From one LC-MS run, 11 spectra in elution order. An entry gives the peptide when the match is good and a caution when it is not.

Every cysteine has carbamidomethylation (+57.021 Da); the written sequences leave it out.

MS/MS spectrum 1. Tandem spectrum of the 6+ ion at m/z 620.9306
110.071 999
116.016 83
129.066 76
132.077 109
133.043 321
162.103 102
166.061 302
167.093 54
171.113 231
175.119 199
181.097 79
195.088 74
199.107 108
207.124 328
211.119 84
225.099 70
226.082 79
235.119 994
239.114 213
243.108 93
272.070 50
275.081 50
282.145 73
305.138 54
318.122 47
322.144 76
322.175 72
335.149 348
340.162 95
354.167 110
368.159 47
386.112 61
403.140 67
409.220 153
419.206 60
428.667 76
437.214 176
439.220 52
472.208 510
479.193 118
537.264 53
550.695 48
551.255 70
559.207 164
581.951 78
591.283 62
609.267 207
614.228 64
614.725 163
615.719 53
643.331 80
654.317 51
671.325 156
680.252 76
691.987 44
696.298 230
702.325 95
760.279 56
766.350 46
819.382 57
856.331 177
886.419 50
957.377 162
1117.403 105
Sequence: PTTHPHPHSSSRPQSHTSNQCNQCTCSHHCR
Reliability: confident, 99%
Formula: C145H222N58O51S4; Explained intensity: 81%; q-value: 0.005; Taxon: Mus musculus; Observed mass: 3719.540 Da
Peaks accounted for:
110.071 → immonium H
133.043 → immonium C(cam)
171.113 → a2
175.119 → y1
181.097 → b2-18
199.107 → b2
207.124 → internal HP-28
211.119 → internal TH-28
225.099 → internal HS
235.119 → internal HP
239.114 → internal TH
243.108 → internal NQ
275.081 → internal CN
282.145 → b3-18
305.138 → y4^2
318.122 → y2-17
335.149 → y2
340.162 → internal TTH
403.140 → internal NQC
409.220 → a4
419.206 → b4-18
428.667 → y6^2
437.214 → b4
472.208 → y3
479.193 → y7^2
550.695 → y8-17^2
551.255 → internal PQSHT
559.207 → y8^2
591.283 → b16^3
609.267 → y4
614.228 → y9-18^2
614.725 → y9-17^2
643.331 → a6
671.325 → b6
680.252 → y10^2
691.987 → b19^3
696.298 → y5
760.279 → y11^2
856.331 → y6
886.419 → b16^2
957.377 → y7
1117.403 → y8

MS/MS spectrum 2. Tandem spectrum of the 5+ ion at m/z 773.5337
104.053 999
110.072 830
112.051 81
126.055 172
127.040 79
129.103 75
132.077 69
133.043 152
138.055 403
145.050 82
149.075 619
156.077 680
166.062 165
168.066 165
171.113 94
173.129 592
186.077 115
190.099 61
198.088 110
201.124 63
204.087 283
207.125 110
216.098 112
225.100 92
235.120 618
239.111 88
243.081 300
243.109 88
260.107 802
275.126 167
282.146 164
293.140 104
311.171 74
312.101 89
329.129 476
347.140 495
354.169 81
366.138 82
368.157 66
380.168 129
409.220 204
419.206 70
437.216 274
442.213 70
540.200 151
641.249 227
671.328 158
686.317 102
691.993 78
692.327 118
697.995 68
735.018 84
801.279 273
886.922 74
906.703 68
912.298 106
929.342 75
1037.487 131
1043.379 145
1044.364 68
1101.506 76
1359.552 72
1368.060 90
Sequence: MQSLPTTHPHPHSSSRPQSHTSNQCNQCTCSHH
Reliability: fairly confident, 90%
Formula: C153H235N57O54S4; Explained intensity: 65%; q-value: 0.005; Taxon: Mus musculus; Observed mass: 3862.632 Da
Peaks accounted for:
104.053 → immonium M
110.072 → immonium H
133.043 → immonium C(cam)
156.077 → y1
173.129 → internal SL-28
198.088 → internal QS-18
201.124 → internal SL
207.125 → internal HP-28
216.098 → internal QS
225.100 → internal HS
235.120 → internal HP
243.081 → b2-17
243.109 → internal NQ
260.107 → b2
275.126 → y2-18
293.140 → y2
329.129 → b3-18
347.140 → b3
380.168 → y3
437.216 → internal PTTH
442.213 → b4-18
540.200 → y4
641.249 → y5
671.328 → internal PTTHPH
801.279 → y6
929.342 → y7
1043.379 → y8

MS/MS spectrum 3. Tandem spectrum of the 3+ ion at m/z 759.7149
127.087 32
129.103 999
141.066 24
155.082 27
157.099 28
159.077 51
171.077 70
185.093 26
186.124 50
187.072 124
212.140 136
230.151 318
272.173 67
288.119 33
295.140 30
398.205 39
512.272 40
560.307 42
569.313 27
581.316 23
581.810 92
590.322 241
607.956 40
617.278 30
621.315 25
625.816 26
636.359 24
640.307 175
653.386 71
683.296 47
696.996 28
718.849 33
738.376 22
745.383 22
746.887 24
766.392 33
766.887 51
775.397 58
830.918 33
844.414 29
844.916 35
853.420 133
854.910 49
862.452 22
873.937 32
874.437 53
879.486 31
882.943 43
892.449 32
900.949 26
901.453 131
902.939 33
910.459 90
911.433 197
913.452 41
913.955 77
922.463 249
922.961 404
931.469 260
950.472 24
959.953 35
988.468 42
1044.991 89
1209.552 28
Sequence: GETKPSQGPTDGSRPEPQRPR
Reliability: confident, 99%
Formula: C93H153N33O34; Explained intensity: 38%; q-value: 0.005; Taxon: Mus musculus; Observed mass: 2276.123 Da
Peaks accounted for:
159.077 → a2
187.072 → b2
272.173 → y2
288.119 → b3
398.205 → b4-18
581.316 → y10-18^2
581.810 → y10-17^2
590.322 → y10^2
636.359 → y5-17
653.386 → y5
738.376 → y13-17^2
746.887 → y13^2
766.392 → y14-18^2
766.887 → y14-17^2
775.397 → y14^2
830.918 → y15-17^2
862.452 → y7-17
873.937 → y16-18^2
874.437 → y16-17^2
879.486 → y7
882.943 → y16^2
922.463 → y17-18^2
922.961 → y17-17^2
931.469 → y17^2

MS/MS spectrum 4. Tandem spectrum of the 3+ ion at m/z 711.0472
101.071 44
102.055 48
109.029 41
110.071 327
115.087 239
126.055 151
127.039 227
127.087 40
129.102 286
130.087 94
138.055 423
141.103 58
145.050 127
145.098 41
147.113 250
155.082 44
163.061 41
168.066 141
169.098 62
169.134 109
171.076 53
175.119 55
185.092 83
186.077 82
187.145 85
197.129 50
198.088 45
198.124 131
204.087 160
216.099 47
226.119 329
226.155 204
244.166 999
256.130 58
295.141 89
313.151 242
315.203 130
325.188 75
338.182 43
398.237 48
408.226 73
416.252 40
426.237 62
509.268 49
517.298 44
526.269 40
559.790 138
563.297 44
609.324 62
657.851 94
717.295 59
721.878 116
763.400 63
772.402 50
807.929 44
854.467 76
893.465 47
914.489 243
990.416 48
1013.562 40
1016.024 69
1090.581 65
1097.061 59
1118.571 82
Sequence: PQSLHSGRSPAPVQTATTAPK
Reliability: confident, 98%
Formula: C91H151N29O30; Explained intensity: 63%; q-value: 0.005; Taxon: Mus musculus; Observed mass: 2130.120 Da
Peaks accounted for:
101.071 → immonium Q
110.071 → immonium H
129.102 → y1-18
130.087 → y1-17
141.103 → internal PA-28
147.113 → y1
169.098 → internal PA
169.134 → internal PV-28
185.092 → internal SP
197.129 → internal PV
198.088 → internal QS-18
198.124 → a2
216.099 → internal QS
226.119 → b2
226.155 → y2-18
244.166 → y2
256.130 → internal SPA
295.141 → b3-18
313.151 → b3
315.203 → y3
325.188 → internal PVQ
338.182 → internal SLH
398.237 → y4-18
408.226 → b4-18
416.252 → y4
426.237 → b4
517.298 → y5
559.790 → b11^2
563.297 → b5
657.851 → b13^2
721.878 → b14^2
763.400 → b15-18^2
772.402 → b15^2
807.929 → b16^2
1013.562 → y10
1090.581 → a11
1118.571 → b11

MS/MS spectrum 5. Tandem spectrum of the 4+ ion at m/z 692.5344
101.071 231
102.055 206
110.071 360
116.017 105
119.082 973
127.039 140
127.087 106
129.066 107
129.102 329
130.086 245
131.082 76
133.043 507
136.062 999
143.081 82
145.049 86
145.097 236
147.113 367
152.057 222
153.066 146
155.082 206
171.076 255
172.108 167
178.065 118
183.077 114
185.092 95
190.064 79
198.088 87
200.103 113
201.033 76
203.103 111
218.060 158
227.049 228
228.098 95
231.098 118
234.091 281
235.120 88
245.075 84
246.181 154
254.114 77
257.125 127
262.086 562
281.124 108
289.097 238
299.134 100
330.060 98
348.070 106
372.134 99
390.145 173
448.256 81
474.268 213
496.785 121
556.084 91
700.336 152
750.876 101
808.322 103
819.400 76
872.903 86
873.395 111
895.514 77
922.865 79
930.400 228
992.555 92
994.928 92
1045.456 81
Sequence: TCQAGCTEDDETSHSDRDIDNNVK
Reliability: fairly confident, 90%
Formula: C105H167N35O49S2; Explained intensity: 41%; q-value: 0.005; Taxon: Mus musculus; Observed mass: 2766.108 Da
Peaks accounted for:
101.071 → immonium Q
102.055 → immonium E
110.071 → immonium H
129.102 → y1-18
130.086 → y1-17
133.043 → immonium C(cam)
147.113 → y1
234.091 → a2
246.181 → y2
257.125 → internal QAG
262.086 → b2
289.097 → internal AGC
372.134 → b3-18
390.145 → b3
474.268 → y4
700.336 → y12^2
872.903 → y15^2
930.400 → y16^2
994.928 → y17^2
1045.456 → y18^2

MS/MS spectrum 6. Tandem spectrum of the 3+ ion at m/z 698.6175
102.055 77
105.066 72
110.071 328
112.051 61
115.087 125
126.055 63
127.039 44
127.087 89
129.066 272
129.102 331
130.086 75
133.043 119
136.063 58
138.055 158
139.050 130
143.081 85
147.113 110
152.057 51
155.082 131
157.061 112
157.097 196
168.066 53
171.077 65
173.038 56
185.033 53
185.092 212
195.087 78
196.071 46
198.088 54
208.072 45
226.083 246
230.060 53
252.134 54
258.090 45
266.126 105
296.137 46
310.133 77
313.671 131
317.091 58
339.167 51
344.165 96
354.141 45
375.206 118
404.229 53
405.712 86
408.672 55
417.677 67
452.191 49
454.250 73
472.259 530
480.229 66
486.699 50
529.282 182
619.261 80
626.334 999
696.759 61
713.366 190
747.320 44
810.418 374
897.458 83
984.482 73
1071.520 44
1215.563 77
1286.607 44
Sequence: S(+79.97)CSQAGHAGSSSSPSPGPPMK
Reliability: fairly confident, 85%
Runners-up: SCS(+79.97)QAGHAGSSSSPSPGPPMK [doubtful, 15%]
Positional isomers that this scan does not fully resolve.
Formula: C80H129N26O34PS2; Explained intensity: 69%; Taxon: Mus musculus; Observed mass: 2092.831 Da
Peaks accounted for (best match):
110.071 → immonium H
127.087 → internal PG-28
129.066 → internal AG
129.102 → y1-18
130.086 → y1-17
133.043 → immonium C(cam)
147.113 → y1
155.082 → internal PG
157.097 → internal SP-28
185.092 → internal SP
195.087 → internal GH
230.060 → b2-98
252.134 → internal PGP
266.126 → internal AGH
313.671 → y6^2
317.091 → b3-98
339.167 → internal PSPG
375.206 → y3
405.712 → y8^2
454.250 → y4-18
472.259 → y4
480.229 → internal PGPPM
529.282 → y5
626.334 → y6
713.366 → y7
810.418 → y8
897.458 → y9
984.482 → y10
1071.520 → y11
1215.563 → y13
1286.607 → y14

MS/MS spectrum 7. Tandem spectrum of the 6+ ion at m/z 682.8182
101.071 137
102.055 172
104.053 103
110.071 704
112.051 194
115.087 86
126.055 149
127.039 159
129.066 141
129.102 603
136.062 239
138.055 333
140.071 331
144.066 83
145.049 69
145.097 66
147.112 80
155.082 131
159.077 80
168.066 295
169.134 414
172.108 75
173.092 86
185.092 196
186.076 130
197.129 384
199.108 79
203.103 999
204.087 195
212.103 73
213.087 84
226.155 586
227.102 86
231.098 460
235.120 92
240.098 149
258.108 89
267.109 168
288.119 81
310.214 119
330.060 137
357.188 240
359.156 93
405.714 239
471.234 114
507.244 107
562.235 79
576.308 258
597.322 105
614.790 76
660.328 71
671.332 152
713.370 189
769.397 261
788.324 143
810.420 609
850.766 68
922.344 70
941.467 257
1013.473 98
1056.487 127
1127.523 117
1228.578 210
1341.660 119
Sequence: TEQASEEHEQETAAPEHEGTHPKPVLTADMPHSERGK with an M+1 precursor
Reliability: fairly confident, 90%
Formula: C170H264N52O64S; Explained intensity: 73%; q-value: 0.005; Taxon: Mus musculus; Observed mass: 4090.866 Da (M+1 peak)
Peaks accounted for:
101.071 → immonium Q
102.055 → immonium E
104.053 → immonium M
110.071 → immonium H
129.102 → y1-18
145.097 → internal TA-28
147.112 → y1
155.082 → internal TA-18
159.077 → internal AS
169.134 → internal PV-28
172.108 → y3-17^2
173.092 → internal TA
197.129 → internal PV
199.108 → internal PE-28
203.103 → a2
213.087 → b2-18
226.155 → internal PK
227.102 → internal PE
231.098 → b2
235.120 → internal HP
240.098 → internal EQ-18
258.108 → internal EQ
267.109 → internal EH
288.119 → internal ASE
310.214 → internal PVL
357.188 → y6^2
359.156 → b3
405.714 → y7^2
471.234 → y8^2
576.308 → y5
597.322 → internal PVLTAD
614.790 → y11^2
671.332 → y12^2
713.370 → y6
769.397 → y14^2
810.420 → y7
850.766 → y23^3
941.467 → y8
1056.487 → y9
1127.523 → y10
1228.578 → y11
1341.660 → y12

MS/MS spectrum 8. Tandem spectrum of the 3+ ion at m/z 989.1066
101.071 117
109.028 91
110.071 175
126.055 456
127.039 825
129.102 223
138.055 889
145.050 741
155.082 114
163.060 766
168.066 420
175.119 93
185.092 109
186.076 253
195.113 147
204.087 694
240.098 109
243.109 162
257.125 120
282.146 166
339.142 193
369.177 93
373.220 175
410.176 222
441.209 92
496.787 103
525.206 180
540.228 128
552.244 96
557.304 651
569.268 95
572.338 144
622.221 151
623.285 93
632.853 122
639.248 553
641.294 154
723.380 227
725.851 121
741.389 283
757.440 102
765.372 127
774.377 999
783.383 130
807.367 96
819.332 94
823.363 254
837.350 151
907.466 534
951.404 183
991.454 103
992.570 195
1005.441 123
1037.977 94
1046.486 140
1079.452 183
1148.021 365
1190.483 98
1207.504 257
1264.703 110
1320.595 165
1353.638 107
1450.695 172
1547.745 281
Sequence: SNHADNPTNQQLPPSSGGSAPS(+79.97)PSPSPTR
Reliability: leaning, 80%
Runners-up: SNHADNPTNQQLPPSSGGSAPSPS(+79.97)PSPTR [doubtful, 10%]
Positional isomers that this scan does not fully resolve.
Taxon: Mus musculus; Observed mass: 2964.298 Da
Peaks accounted for (best match):
101.071 → immonium Q
110.071 → immonium H
175.119 → y1
185.092 → internal PS
195.113 → internal PP
243.109 → internal NQ
257.125 → internal QQ
282.146 → internal PPS
339.142 → b3
369.177 → internal PPSS
373.220 → y3
410.176 → b4
441.209 → internal PTNQ
525.206 → b5
540.228 → b10^2
557.304 → y5
569.268 → internal PTNQQ
622.221 → b6-17
639.248 → b6
723.380 → y7-18
725.851 → y16-98^2
741.389 → y7
774.377 → y17-98^2
819.332 → b8-18
823.363 → y17^2
837.350 → b8
907.466 → y9-98
1005.441 → y9
1079.452 → b10
1190.483 → b11-17
1207.504 → b11
1320.595 → b12
1353.638 → y15-98
1450.695 → y16-98
1547.745 → y17-98

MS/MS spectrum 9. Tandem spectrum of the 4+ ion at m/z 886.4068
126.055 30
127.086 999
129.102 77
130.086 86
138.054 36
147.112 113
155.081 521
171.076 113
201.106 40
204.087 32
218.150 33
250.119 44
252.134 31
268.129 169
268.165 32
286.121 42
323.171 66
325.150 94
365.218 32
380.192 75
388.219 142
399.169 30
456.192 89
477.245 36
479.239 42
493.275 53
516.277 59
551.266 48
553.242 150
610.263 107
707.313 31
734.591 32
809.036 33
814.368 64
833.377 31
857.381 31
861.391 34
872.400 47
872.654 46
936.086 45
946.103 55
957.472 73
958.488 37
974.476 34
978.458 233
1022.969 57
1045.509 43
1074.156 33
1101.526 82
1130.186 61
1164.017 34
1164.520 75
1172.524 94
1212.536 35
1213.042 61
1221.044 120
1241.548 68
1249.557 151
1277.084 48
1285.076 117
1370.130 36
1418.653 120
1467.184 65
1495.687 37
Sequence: GPP(+15.99)GPMGPPGLAGPP(+15.99)GESGREGSP(+15.99)GAEGSP(+15.99)GRDGAP(+15.99)GAK
Reliability: doubtful, 35%
Runners-up: something unlisted [leaning, 65%]
Observed mass: 3541.598 Da
Peaks accounted for:
127.086 → a2
129.102 → y1-18
130.086 → y1-17
147.112 → y1
155.081 → b2
171.076 → internal P(+15.99)G
218.150 → y2
250.119 → b3-18
252.134 → internal GPP
268.129 → b3
268.165 → internal PGL
286.121 → internal GPM
325.150 → b4
365.218 → internal PPGL
388.219 → y4
399.169 → internal P(+15.99)GPM
456.192 → internal P(+15.99)GPMG
479.239 → y10^2
493.275 → internal PPGLAG
516.277 → y6
551.266 → y12^2
553.242 → b6
610.263 → b7
707.313 → b8
814.368 → y26^3
833.377 → y27^3
861.391 → b10
946.103 → y31^3
957.472 → y10
974.476 → b11
978.458 → y32^3
1022.969 → y22^2
1045.509 → b12
1101.526 → y12
1130.186 → y37^3
1164.017 → y25-17^2
1164.520 → y25-17^2 isotope
1172.524 → y25^2
1212.536 → b27-18^2
1213.042 → b27-17^2
1221.044 → y26^2
1241.548 → b28-17^2
1249.557 → y27^2
1285.076 → y28^2
1370.130 → y30^2
1418.653 → y31^2
1467.184 → y32^2
1495.687 → y33^2

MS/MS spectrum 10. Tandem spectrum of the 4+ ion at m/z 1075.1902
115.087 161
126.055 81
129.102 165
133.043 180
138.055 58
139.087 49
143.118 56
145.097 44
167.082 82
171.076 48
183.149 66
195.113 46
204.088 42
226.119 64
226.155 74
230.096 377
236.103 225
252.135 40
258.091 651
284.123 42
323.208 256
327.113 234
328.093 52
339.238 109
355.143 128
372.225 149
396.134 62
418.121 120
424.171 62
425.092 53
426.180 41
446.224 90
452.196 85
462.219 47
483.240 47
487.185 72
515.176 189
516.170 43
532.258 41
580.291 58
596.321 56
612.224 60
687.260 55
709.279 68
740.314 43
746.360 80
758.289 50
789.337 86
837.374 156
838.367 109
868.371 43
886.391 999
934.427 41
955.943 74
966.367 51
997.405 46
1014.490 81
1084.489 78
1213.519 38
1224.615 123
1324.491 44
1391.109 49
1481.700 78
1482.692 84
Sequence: S(+79.97)PCCPPKPCPCPPPCPCPCPATCPCPLKPPCCPQK with an M+1 precursor
Reliability: fairly confident, 90%
Formula: C174H275N50O53PS11; Explained intensity: 54%; Taxon: Mus musculus; Observed mass: 4296.732 Da (M+1 peak)
Peaks accounted for:
129.102 → y1-18
133.043 → immonium C(cam)
167.082 → b2-98
323.208 → internal PPK
327.113 → b3-98
339.238 → internal PLK
355.143 → internal CPP
372.225 → y3
418.121 → internal PCC
425.092 → b3
426.180 → internal PCPA
452.196 → internal PCPP
462.219 → y11^3
483.240 → internal CPPK
515.176 → internal PCCP
532.258 → y4
580.291 → internal PPKPC
596.321 → internal PCPLK
612.224 → internal PCCPP
687.260 → internal PCPATC
709.279 → internal PCPCPP
789.337 → y6
886.391 → y7
955.943 → y16^2
1014.490 → y8
1084.489 → y18^2
1224.615 → y10
1481.700 → y12
1482.692 → y12 isotope

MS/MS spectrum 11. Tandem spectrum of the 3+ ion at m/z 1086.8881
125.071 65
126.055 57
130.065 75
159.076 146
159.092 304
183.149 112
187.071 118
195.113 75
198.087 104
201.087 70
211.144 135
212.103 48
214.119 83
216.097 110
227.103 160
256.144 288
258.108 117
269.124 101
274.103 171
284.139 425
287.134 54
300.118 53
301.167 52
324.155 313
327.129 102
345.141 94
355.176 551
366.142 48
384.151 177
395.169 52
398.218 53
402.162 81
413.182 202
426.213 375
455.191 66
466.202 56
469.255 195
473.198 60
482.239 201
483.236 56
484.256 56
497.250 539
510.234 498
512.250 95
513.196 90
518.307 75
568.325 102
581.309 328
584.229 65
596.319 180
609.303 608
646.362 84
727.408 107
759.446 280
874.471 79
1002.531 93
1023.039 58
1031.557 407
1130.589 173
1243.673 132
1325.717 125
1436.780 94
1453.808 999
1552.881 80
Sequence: GASADAEPWAAAVPPEWVPIIQQDIQSQRK
Reliability: fairly confident, 90%
Formula: C146H224N40O45; Explained intensity: 70%; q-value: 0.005; Taxon: Mus musculus; Observed mass: 3257.642 Da
Peaks accounted for:
159.092 → immonium W
198.087 → b3-18
214.119 → internal AAA
216.097 → b3
258.108 → internal ADA
269.124 → b4-18
274.103 → internal SAD
287.134 → b4
324.155 → internal PPE
345.141 → internal ASAD
355.176 → internal PWA
384.151 → b5-18
395.169 → internal EPW-18
402.162 → b5
413.182 → internal EPW
426.213 → internal PWAA
455.191 → b6-18
473.198 → b6
497.250 → internal PWAAA
510.234 → internal PPEW
512.250 → internal PEWV
518.307 → y4
584.229 → b7-18
596.319 → internal PWAAAV
609.303 → internal PPEWV
646.362 → y5
727.408 → y12^2
759.446 → y6
874.471 → y7
1002.531 → y8
1023.039 → y17-17^2
1031.557 → y17^2
1130.589 → y9
1243.673 → y10
1436.780 → y12-17
1453.808 → y12
1552.881 → y13

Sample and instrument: The sample derives from Mus musculus. Experimental condition: material: testis. The enzyme used for digestion was trypsin. What were the spectra measured on? LTQ Orbitrap Velos.